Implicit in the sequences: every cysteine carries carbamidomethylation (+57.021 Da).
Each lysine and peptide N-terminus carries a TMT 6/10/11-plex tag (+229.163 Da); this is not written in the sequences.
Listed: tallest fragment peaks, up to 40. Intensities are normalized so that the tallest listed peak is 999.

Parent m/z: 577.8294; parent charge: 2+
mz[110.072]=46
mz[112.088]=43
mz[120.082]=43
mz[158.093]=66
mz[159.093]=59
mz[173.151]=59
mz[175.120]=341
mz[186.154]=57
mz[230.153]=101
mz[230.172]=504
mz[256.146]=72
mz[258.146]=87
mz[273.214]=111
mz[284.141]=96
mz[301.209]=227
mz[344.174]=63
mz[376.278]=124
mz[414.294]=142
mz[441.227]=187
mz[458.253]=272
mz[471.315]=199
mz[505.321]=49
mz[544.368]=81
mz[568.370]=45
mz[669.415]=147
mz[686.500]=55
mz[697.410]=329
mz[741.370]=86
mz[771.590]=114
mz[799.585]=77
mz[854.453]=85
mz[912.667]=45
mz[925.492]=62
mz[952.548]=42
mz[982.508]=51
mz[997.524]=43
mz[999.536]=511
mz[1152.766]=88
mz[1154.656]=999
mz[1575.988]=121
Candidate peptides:
#1 ALGPEPWR, 50%
#2 AIGPEPWR, 50%
Leucine and isoleucine cannot be told apart here.
Fragment ions under the best match:
175.120 → y1
458.253 → y3
741.370 → y6
854.453 → y7
301.209 → b1
414.294 → b2
471.315 → b3
568.370 → b4
697.410 → b5
158.093 → y1-NH3
344.174 → y2-NH3
441.227 → y3-NH3
273.214 → a1
669.415 → a5
1154.656 → parent
112.088 → imm. R-NH3
159.093 → imm. W
230.172 → whole tag

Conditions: The sample comes from Cupriavidus necator H16. Sample conditions: strain: H16; material: cells. Proteins were cut into peptides with trypsin. Spectrometer: Q Exactive. Fragment m/z values are singly charged equivalents where a charge could be assigned, and as recorded otherwise.